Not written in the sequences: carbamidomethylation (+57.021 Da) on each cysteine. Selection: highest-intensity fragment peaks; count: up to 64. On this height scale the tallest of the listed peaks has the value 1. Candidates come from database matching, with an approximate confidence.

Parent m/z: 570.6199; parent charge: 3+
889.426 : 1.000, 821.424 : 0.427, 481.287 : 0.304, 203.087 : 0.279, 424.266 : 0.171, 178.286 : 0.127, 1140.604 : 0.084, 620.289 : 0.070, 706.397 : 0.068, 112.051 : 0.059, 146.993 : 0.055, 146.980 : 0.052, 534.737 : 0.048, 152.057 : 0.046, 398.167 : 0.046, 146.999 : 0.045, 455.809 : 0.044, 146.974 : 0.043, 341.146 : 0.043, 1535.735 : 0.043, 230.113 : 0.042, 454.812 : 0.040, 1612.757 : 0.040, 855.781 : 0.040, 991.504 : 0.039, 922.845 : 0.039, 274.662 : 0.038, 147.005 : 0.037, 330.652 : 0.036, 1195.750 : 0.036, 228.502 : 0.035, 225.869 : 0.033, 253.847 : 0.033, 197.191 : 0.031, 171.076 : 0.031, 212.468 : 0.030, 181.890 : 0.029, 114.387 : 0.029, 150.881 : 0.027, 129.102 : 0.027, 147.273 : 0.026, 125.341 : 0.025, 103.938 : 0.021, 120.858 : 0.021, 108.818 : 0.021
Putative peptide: RGPIGPAGDP(+15.99)GVDAETGK
Confidence in the match: 40%
Observed mass: 1708.838 Da
Annotation: y1-H2O+ = 129.102, int. P(+15.99)G = 171.076, int. PAGD = 341.146, b4+ = 424.266, b5+ = 481.287, y6+ = 620.289, b8+ = 706.397, b9+ = 821.424, y9+ = 889.426, y17-H2O+ = 1535.735

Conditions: Taxonomy: Exaiptasia diaphana. Conditions of this sample: material: whole anemones; extract: TiO2 phosphopeptide enrichment after high pH fractionation. The peptides result from digestion with trypsin. Processing: isotope clusters collapsed and converted to charge 1; other peaks left as measured.